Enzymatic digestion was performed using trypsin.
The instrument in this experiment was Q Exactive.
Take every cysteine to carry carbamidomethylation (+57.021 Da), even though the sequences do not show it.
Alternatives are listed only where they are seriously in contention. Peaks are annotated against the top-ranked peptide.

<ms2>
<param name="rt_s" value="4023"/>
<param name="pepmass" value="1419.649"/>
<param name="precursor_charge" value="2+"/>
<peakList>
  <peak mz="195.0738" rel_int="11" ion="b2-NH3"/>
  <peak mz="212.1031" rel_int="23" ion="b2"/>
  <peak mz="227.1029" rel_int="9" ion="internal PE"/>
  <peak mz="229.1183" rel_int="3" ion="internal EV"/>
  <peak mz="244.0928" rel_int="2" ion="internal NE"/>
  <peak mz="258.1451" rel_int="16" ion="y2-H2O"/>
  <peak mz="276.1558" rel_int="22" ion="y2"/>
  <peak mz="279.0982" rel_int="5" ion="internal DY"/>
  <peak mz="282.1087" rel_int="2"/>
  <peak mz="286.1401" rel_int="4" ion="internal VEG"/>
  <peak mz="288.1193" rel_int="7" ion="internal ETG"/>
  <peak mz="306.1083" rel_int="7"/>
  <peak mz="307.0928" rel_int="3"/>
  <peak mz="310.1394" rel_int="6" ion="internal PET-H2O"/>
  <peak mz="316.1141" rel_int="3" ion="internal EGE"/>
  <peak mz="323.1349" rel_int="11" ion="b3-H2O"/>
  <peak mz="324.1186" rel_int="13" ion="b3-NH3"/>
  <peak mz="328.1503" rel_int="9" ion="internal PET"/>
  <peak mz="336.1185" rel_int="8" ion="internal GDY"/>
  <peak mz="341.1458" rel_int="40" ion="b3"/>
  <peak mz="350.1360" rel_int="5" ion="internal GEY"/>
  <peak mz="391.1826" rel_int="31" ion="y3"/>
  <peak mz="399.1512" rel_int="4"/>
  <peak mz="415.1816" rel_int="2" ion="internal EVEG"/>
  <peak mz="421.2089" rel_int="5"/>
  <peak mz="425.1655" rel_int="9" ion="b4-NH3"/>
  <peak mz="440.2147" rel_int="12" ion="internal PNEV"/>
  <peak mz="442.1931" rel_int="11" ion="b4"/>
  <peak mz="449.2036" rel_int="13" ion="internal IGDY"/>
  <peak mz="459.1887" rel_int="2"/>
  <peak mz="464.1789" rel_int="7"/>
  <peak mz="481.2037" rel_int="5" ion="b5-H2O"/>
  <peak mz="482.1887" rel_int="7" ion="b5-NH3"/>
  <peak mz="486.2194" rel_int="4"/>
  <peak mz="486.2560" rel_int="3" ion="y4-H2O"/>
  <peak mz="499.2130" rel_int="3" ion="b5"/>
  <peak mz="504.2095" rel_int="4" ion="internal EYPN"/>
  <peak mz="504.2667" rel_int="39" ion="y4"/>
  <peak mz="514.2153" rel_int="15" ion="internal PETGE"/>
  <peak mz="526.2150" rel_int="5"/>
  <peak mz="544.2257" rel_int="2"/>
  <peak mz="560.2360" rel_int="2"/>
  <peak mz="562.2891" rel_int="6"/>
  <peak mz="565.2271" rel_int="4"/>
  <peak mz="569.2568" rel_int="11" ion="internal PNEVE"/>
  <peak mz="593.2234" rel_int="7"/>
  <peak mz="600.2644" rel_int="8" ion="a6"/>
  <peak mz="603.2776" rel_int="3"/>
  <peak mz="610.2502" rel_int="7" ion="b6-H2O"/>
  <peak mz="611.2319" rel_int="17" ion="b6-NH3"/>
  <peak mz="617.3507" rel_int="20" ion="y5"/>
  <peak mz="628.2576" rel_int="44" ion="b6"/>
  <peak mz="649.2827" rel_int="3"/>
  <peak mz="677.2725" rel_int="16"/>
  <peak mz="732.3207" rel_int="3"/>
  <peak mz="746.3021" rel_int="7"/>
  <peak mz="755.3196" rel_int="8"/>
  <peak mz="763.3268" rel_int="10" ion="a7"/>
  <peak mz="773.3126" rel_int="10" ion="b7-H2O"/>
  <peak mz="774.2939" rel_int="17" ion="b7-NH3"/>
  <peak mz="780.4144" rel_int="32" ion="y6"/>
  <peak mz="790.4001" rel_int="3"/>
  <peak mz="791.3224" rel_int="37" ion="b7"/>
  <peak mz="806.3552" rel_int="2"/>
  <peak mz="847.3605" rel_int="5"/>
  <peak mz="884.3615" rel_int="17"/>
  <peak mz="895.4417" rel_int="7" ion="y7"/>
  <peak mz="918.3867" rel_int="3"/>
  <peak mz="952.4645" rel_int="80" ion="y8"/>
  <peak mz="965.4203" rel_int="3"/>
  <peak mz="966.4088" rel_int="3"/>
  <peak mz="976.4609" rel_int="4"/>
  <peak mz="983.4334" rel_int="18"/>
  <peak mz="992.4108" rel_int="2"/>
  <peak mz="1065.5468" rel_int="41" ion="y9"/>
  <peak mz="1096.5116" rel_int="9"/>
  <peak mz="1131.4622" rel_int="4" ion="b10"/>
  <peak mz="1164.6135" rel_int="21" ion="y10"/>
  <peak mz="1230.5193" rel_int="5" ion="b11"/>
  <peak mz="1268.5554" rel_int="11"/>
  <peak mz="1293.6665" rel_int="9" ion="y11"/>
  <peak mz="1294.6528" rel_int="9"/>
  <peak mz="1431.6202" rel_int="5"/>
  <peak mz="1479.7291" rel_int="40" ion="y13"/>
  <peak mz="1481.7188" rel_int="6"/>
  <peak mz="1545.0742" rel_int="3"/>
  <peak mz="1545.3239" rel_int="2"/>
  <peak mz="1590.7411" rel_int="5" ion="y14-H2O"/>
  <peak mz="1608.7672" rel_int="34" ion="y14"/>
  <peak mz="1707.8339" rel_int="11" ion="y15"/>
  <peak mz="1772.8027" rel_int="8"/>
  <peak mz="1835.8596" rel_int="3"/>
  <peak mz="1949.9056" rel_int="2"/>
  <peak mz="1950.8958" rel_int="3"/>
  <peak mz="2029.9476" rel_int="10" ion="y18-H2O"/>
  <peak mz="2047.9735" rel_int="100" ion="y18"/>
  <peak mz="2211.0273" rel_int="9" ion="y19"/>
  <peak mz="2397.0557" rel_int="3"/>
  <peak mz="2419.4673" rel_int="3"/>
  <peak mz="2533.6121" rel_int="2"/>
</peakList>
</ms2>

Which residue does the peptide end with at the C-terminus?
K (lysine).

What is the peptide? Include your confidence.
NPETGEYPNEVEGEEVIGDYIIDEK
Confidence in the match: 99%

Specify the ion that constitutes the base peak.
The m/z 2047.9735 peak is y18, meaning the last 18 residues (PNEVEGEEVIGDYIIDEK), charge 1+.

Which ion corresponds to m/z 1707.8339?
The peak at m/z 1707.8339 is assigned to y15, which represents the last 15 residues (VEGEEVIGDYIIDEK), charge 1+.

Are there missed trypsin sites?
Missed sites: 0.

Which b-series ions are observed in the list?
b2, b3, b4, b5, b6, b7, b10 and b11.